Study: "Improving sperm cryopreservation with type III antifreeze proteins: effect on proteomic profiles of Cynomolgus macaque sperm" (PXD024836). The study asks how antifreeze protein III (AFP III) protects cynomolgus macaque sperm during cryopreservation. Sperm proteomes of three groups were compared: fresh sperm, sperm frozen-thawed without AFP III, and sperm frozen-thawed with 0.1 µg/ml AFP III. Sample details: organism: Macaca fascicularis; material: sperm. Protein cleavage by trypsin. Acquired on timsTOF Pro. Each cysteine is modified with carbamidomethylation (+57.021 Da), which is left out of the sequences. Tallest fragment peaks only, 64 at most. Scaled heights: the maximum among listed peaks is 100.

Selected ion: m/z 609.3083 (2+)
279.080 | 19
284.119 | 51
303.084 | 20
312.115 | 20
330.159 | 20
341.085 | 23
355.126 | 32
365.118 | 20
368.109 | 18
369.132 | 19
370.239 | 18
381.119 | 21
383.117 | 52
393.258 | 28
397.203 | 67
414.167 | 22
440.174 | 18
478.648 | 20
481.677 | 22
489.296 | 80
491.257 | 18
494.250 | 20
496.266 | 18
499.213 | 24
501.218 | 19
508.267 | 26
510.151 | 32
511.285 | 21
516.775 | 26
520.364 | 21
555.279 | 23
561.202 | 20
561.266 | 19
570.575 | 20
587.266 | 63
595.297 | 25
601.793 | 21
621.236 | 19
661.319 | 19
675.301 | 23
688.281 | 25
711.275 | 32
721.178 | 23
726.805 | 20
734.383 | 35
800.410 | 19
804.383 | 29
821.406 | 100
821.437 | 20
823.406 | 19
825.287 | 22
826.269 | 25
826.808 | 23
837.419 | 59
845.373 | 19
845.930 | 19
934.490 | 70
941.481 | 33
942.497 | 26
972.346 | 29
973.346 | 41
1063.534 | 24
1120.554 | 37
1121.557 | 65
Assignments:
y4 489.296
y6 +NM 734.383
y7 +S 821.406
y8 +L 934.490
y9 +E 1063.534
y10 +G 1120.554
b3 +PGE 284.119
b4 +L 397.203
y3-H2O 370.239
y7-NH3 804.383
internal ELS 330.159
Top candidate: PGELSNMTQLK 0.99
Modifications: none | Error: -8.3 ppm | Share of listed intensity explained: 28% | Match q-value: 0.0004 | Neutral mass: 1216.602 Da | Cleavage: one end was not made by the enzyme